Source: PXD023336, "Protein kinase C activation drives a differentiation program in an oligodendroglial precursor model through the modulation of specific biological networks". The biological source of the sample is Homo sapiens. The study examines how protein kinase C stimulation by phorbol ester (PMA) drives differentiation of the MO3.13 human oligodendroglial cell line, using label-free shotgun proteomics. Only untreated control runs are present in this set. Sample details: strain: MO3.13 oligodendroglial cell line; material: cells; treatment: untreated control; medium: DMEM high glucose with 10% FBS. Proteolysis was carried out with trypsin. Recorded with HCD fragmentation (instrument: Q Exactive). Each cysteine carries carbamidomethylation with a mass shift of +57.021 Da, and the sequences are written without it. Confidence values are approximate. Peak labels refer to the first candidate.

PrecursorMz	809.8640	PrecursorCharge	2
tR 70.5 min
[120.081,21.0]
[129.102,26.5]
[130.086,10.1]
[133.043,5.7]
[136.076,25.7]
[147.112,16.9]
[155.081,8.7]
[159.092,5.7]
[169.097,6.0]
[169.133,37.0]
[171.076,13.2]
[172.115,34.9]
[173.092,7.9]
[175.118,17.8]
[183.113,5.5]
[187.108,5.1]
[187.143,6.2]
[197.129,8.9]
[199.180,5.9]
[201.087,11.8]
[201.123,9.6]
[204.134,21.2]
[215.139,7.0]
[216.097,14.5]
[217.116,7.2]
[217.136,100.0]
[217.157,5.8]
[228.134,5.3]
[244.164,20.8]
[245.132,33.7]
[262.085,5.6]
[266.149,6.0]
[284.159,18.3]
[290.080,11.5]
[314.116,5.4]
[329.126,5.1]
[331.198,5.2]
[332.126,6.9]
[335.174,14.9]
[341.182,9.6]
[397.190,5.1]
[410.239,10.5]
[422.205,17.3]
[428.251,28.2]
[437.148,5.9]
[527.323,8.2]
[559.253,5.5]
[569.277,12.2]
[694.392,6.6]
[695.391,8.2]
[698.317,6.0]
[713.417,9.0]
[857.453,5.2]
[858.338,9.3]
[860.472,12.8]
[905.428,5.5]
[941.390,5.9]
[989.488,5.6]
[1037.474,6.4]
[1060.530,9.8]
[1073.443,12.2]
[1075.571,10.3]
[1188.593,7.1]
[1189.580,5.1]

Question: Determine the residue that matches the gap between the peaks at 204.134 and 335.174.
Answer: A residue mass of 131.040, that of methionine (M), matches the observed gap of 131.040.

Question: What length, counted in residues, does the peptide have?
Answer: It contains 14 residues.

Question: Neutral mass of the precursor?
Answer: Applying (m/z − 1.00728) × 2 yields 1617.713 Da.

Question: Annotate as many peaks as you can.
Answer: 147.11 = y1 +K | 204.13 = y2 +G | 335.17 = y3 +M | 422.21 = y4 +S | 569.28 = y5 +F | 698.32 = y6 +E | 1073.44 = y9 +SQC | 245.13 = b2 +ML | 129.10 = y1-H2O | 130.09 = y1-NH3 | 187.11 = y2-NH3 | 217.14 = a2 | 437.15 = internal-CEF | 120.08 = Imm-F | 133.04 = Imm-C(cam)

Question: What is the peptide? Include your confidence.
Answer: MLSTLSQCEFSMGK
Match probability: 99%
Probable co-eluting peptide: EAMVQAEEAAAEITR (2+), giving 175.12 = y1 | 201.09 = b2 | 332.13 = b3 | 559.25 = b5 | 989.49 = y9 | 1060.53 = y10